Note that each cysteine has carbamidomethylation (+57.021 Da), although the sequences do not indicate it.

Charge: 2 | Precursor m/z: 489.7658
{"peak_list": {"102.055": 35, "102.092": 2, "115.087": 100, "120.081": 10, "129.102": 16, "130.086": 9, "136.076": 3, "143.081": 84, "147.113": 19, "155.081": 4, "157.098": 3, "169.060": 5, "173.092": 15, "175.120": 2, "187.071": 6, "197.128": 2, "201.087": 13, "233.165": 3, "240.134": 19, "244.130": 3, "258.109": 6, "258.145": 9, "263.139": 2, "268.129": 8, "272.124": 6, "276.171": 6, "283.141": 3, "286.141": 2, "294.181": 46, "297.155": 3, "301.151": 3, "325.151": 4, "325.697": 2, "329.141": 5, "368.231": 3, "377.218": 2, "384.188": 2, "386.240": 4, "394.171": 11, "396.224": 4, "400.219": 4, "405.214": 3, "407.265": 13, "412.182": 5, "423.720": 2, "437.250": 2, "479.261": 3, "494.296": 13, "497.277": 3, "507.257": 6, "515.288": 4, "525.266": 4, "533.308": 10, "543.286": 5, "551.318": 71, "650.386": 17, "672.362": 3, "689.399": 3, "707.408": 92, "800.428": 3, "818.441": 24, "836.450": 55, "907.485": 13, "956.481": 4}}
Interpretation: AAEGVGSLFK (confidence 99%)
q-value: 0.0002
Neutral mass: 977.517 Da
Residues the ladder does not order: none
Marked peaks: a2 (115.09); y7 (707.41); b2 (143.08); y5 (551.32); y8 (836.45); y2 (294.18); immonium E (102.06); y8-H2O (818.44); y1 (147.11); internal GSL-H2O (240.13); y6 (650.39); y1-H2O (129.10); internal AE-CO (173.09); y4 (494.30); y9 (907.49); internal AE (201.09); y3 (407.27); y5-H2O (533.31); immonium F (120.08); y1-NH3 (130.09); internal GSL (258.15); internal EGV-H2O (268.13); internal EG (187.07); y2-H2O (276.17); internal AEG (258.11); b3 (272.12); b4 (329.14); internal EG-H2O (169.06); internal GSLF (405.21); internal GV (157.10); a3 (244.13); a4 (301.15); y7-H2O (689.40); internal EGV (286.14); y6++ (325.70)

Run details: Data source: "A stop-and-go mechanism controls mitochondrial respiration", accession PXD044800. Species sampled: Saccharomyces cerevisiae. Sample conditions: material: mitochondria. Digestion: trypsin. Instrument | Orbitrap Exploris 480.